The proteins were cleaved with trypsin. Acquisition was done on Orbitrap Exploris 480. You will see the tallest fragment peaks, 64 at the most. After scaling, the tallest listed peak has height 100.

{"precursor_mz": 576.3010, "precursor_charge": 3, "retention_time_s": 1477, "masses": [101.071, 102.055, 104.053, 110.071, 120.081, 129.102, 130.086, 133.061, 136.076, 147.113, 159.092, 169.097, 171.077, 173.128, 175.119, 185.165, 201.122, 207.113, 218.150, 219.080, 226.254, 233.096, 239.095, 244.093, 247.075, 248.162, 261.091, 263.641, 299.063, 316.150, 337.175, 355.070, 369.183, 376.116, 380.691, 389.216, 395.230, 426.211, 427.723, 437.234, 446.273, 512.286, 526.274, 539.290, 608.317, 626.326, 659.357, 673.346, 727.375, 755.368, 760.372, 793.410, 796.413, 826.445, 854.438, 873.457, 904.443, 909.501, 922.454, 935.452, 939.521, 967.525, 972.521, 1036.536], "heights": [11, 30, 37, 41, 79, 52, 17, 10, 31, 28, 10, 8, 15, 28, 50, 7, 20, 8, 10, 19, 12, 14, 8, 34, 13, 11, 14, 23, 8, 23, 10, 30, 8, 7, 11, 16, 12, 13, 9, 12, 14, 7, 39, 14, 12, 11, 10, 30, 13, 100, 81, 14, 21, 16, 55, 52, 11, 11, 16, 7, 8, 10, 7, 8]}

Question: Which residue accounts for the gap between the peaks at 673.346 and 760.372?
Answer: The gap is 87.026, which matches serine (S), residue mass 87.032.

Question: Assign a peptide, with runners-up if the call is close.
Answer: RPGDLSEVLSFHVDR
Match probability: 99%

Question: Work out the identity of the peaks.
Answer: 755.368 [b7], 760.372 [y6], 120.081 [Imm-F], 854.438 [b8], 873.457 [y7], 175.119 [y1], 110.071 [Imm-H], 526.274 [y4], 673.346 [y5], 102.055 [Imm-E], 173.128 [int(LS-CO)], 316.150 [int(DLS)], 263.641 [y4²⁺], 201.122 [int(LS)], 389.216 [y3], 826.445 [a8], 539.290 [b5], 426.211 [b4], 727.375 [a7], 608.317 [b6-H2O], 437.234 [y7²⁺], 626.326 [b6], 380.691 [y6²⁺], 967.525 [b9], 337.175 [y5²⁺], 427.723 [b8²⁺], 369.183 [b7-H2O²⁺], 1036.536 [b10-H2O], 939.521 [a9], 972.521 [y8]

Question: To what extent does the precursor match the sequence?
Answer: The calculated m/z comes out at 576.3006, for an error of +0.8 ppm.